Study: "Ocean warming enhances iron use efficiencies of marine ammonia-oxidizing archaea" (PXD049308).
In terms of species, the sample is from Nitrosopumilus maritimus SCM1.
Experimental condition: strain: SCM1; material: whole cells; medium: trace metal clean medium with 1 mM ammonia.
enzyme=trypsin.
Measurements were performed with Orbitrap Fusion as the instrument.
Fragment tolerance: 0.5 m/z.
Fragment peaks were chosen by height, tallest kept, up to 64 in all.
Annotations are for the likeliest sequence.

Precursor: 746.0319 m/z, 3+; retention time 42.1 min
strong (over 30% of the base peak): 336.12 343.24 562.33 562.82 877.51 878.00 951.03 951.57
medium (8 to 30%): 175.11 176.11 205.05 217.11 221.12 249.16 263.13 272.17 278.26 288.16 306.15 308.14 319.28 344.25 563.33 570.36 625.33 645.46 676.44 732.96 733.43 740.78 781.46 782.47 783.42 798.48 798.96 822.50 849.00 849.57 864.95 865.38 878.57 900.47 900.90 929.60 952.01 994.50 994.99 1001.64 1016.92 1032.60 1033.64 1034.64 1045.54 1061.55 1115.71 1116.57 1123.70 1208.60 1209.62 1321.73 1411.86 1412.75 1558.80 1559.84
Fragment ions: y1 +R = 175.11 | y3 +PA = 343.24 | y10 = 1123.70 | y10++ = 562.33 | y12++ +ID = 676.44 | y13++ +I = 732.96 | y14++ +M = 798.48 | y15++ +T = 849.00 | y16++ +G = 877.51 | y17++ +F = 951.03 | y18++ +M = 1016.92 | b2 +M(+15.99)G = 205.05 | b3 +M = 336.12 | a3 = 308.14
Leading candidate: M(+15.99)GMFGTMIIDPAIRPMDPAR
Assignment confidence: 85%
Could also be: MGM(+15.99)FGTMIIDPAIRPMDPAR (prob. 15%)
Chemical formula: C96H158N26O27S4; Intensity explained: 36%; Cleavages seen: 10 of 19; Observed mass: 2235.074 Da; Order taken from the database: M1-G2, I9-D10, P11-D17, P18-A19